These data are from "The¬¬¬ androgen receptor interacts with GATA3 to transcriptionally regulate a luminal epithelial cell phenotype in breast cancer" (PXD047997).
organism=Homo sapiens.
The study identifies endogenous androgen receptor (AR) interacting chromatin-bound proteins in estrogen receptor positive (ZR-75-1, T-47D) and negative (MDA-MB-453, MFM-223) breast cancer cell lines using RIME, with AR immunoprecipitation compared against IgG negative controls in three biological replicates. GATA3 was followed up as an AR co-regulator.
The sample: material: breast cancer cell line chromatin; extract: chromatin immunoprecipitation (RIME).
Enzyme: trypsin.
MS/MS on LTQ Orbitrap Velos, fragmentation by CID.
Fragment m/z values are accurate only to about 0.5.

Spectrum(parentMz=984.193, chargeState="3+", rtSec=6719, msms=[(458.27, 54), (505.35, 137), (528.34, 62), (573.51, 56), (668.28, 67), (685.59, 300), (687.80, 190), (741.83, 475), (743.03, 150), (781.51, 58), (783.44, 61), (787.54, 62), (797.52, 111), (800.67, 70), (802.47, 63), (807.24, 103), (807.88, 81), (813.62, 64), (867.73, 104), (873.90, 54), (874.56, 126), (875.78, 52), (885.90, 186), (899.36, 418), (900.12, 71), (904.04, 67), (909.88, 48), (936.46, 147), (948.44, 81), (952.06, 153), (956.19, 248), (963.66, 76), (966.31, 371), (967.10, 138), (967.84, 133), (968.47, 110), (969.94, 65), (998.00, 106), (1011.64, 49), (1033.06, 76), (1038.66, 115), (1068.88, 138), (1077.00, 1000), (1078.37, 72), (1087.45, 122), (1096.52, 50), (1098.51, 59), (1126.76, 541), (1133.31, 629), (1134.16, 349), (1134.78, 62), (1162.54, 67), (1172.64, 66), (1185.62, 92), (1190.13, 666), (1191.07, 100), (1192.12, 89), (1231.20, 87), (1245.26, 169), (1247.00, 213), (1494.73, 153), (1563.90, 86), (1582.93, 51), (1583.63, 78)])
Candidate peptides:
#1 DNTQLLINQLWQ(deam)LPTERVEEAIVAR, 65%
#2 DN(deam)TQLLINQLWQLPTERVEEAIVAR, 10%
#3 DNTQLLIN(deam)QLWQLPTERVEEAIVAR, 5%
The site of the modification is ambiguous.
Peak annotations for the first candidate: 458.27 y4, 787.54 y7, 685.59 y12^2, 741.83 y13^2, 899.36 y15^2, 956.19 y16^2, 1077.00 y18^2, 1133.31 y19^2, 1190.13 y20^2, 874.56 y22^3, 1033.06 b17^2, 797.52 y14-H2O^2, 668.28 b6-NH3, 781.51 b7-NH3, 1563.90 b13-H2O, 1247.00 y21^2 or b21^2